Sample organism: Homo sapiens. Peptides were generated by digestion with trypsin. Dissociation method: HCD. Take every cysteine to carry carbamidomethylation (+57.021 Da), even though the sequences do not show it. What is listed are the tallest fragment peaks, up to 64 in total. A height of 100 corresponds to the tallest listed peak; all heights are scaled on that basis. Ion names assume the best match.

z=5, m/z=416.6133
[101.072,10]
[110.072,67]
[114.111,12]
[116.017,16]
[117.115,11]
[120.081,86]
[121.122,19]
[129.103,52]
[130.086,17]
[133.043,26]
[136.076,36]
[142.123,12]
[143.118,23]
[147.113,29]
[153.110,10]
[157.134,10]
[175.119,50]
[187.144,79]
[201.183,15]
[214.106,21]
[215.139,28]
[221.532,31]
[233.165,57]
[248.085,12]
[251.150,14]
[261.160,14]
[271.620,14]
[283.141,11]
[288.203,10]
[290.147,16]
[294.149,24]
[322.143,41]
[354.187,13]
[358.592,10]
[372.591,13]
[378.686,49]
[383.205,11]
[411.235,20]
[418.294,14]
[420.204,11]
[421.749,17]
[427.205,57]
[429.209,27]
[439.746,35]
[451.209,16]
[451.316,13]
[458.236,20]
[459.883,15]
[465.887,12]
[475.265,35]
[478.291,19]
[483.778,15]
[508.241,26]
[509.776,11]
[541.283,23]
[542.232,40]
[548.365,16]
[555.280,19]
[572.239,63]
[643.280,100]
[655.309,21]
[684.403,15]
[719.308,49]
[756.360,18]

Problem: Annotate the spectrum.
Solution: 175.119 (y1+ +R), 290.147 (y2+ +D), 427.205 (y3+ +H), 214.106 (y3++), 542.232 (y4+ +D), 271.620 (y4++), 643.280 (y5+ +T), 322.143 (y5++), 756.360 (y6+ +L), 378.686 (y6++), 429.209 (y7++ +T), 420.204 (y11+++), 465.887 (y12+++ +H), 458.236 (b5+), 684.403 (b7+ +II), 411.235 (b8++ +H), 439.746 (b9++ +G), 475.265 (b10++ +A), 555.280 (b11++ +C), 283.141 (b3-NH3+), 383.205 (b4-H2O+), 187.144 (int. LT-CO), 215.139 (int. LT), 251.150 (int. IH), 110.072 (immonium H), 133.043 (immonium C(cam))

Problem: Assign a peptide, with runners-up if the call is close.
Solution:
1. KGNTGIIHGACLTLTDHDR	99%

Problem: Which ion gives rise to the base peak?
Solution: Identity of m/z 643.280: y5+ - the last 5 residues (TDHDR), charge 1+.

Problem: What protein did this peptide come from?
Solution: Trafficking protein particle complex subunit 8 (TRAPPC8, Q9Y2L5), residues 329 to 347.

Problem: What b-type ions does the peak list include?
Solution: b5, b7, b8, b9, b10 and b11.

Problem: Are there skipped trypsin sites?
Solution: Cleavage did not occur after K1; the total is 1.